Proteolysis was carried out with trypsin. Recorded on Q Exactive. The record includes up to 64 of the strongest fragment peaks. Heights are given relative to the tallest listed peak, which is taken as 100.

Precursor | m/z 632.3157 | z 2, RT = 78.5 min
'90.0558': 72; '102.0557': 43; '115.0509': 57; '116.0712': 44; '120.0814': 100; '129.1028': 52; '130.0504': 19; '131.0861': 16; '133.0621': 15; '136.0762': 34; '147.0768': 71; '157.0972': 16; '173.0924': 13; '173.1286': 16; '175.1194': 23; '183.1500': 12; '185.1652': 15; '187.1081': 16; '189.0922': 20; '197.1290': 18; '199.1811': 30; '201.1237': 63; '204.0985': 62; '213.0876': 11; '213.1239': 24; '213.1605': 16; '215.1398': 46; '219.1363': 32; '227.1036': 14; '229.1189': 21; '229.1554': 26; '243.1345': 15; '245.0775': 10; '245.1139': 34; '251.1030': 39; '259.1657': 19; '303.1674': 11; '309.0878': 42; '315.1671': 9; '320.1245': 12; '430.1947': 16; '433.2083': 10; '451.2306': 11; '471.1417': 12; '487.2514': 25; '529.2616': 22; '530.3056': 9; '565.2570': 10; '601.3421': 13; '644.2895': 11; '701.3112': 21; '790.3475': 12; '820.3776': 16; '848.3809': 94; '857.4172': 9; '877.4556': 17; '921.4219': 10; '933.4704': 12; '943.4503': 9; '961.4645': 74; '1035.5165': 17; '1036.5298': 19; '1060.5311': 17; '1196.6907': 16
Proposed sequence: DKADVDGFLVGGA, 0.99
Mods: none
Chemical formula: C55H86N14O20
Mass error: +2.0 ppm
Bonds covered: 10 of 12
Observed mass: 1262.617 Da
Specificity: one end was not made by the enzyme
Fragment matches: y1 90.0558, immonium F 120.0814, y2 147.0768, y3 204.0985, b2-NH3 227.1036, y4 303.1674, b3 315.1671, internal-DGF 320.1245, b4 430.1947, internal-DGFL 433.2083, b5 529.2616, b6 644.2895, b7 701.3112, b8 848.3809, a9 933.4704, b9-H2O 943.4503, b9 961.4645, b10 1060.5311